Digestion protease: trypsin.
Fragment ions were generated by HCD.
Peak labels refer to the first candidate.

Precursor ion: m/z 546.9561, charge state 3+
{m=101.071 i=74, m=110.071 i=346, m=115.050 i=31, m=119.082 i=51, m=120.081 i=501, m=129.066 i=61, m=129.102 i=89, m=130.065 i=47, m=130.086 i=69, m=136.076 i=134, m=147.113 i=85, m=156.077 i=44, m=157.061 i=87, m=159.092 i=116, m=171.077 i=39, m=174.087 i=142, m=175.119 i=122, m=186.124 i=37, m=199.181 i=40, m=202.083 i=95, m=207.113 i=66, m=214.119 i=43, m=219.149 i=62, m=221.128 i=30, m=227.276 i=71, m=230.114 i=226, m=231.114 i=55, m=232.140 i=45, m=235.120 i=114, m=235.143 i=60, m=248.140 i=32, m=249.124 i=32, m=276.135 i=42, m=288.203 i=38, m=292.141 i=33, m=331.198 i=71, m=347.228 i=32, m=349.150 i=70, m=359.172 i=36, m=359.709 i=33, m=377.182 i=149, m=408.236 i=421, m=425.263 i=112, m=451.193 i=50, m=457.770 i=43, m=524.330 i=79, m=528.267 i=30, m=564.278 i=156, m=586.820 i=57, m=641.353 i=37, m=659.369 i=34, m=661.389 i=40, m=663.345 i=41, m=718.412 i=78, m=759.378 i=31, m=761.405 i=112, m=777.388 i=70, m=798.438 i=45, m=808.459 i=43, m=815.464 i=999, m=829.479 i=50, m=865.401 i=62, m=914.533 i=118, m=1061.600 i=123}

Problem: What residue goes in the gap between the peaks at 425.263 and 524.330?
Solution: The gap comes to 99.067. The residue that fits is valine (V), residue mass 99.068.

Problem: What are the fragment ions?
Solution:
y1: 175.119
y2: 288.203
y3: 425.263
y4: 524.330
y5: 661.389
y5^2+: 331.198
y6: 718.412
y6^2+: 359.709
y7: 815.464
y7^2+: 408.236
y8: 914.533
y8^2+: 457.770
y9: 1061.600
b2: 202.083
b3: 349.150
y7-NH3: 798.438
y10-NH3^2+: 586.820
a2: 174.087
internal FT-CO: 221.128
internal TQ: 230.114
internal FT-H2O: 231.114
internal QF-CO: 248.140
internal FT: 249.124
internal QF: 276.135
internal PGH: 292.141
internal FTQ-H2O: 359.172
internal FTQ: 377.182
internal PGHVH: 528.267
internal PGHVHL: 641.353
imm Q: 101.071
imm H: 110.071
imm F: 120.081

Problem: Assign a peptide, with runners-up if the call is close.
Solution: NSFTQFVPGHVHLR
Assignment confidence: 99%

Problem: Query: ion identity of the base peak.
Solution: At m/z 815.464: y7, corresponding to the last 7 residues (PGHVHLR), charge 1+.